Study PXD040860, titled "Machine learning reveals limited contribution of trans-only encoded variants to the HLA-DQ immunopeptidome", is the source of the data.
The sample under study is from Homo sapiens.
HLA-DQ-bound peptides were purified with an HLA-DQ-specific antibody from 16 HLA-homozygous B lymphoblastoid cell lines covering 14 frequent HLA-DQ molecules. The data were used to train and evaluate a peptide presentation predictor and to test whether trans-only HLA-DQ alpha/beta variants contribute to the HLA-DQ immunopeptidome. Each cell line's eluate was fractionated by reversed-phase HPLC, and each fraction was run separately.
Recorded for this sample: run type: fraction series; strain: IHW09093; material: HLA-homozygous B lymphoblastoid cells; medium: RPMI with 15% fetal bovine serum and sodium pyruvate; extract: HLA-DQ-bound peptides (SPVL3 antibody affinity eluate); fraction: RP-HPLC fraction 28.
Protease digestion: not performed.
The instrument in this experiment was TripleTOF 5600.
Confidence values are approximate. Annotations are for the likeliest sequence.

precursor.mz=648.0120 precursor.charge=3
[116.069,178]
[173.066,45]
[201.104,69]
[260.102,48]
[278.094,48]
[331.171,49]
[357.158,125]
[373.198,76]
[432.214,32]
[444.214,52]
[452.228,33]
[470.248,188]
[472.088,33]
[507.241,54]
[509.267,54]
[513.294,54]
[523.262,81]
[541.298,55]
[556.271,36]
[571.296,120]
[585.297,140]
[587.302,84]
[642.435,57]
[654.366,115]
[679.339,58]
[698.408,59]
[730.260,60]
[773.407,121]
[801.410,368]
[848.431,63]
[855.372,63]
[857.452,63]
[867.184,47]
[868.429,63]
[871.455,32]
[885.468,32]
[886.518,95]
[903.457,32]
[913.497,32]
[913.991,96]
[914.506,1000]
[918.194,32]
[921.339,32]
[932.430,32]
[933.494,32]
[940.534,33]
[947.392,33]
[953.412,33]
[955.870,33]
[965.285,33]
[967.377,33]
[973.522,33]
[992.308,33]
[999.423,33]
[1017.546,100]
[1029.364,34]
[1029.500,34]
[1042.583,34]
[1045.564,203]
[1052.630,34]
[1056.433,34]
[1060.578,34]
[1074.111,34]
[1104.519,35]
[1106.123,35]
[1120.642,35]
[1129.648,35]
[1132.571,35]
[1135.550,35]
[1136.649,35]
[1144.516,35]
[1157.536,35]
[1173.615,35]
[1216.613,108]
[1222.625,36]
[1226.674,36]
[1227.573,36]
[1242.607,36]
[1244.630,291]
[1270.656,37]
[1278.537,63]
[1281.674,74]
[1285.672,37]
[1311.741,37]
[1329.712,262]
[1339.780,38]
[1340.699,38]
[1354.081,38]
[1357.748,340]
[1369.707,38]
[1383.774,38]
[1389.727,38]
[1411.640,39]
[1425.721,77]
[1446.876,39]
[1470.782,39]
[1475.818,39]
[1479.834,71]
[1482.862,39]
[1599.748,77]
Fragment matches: 116.069 is y1+ +P; 585.297 is y6+; 698.408 is y7+ +L; 801.410 is b7+; 914.506 is b8+ +L; 1045.564 is b9+ +M; 523.262 is b9++; 1173.615 is b10+ +Q; 587.302 is b10++; 1244.630 is b11+ +A; 1357.748 is b12+ +L; 679.339 is b12++; 857.452 is b16++; 913.991 is b17++ +L; 1226.674 is b11-H2O+; 1227.573 is b11-NH3+; 1340.699 is b12-NH3+; 848.431 is b16-H2O++; 886.518 is a8+; 1017.546 is a9+; 1329.712 is a12+; 357.158 is internal-PMGA; 373.198 is internal-LMQ; 470.248 is internal-PMGAL; 654.366 is internal-PLLMQA
Likeliest peptide: MRMATPLLMQALPMGALP
Probability correct: 90%
Mods: none
Calculated monoisotopic mass: 1941.0072 Da
Precursor mass error: +3.6 ppm
Intensity explained: 55%
Bond coverage: 8 of 17
Protein match: HLA class II histocompatibility antigen gamma chain (CD74, P04233)
Location: 107-124
Species: Homo sapiens
Residues the ladder does not order: M1-L7, P13-A16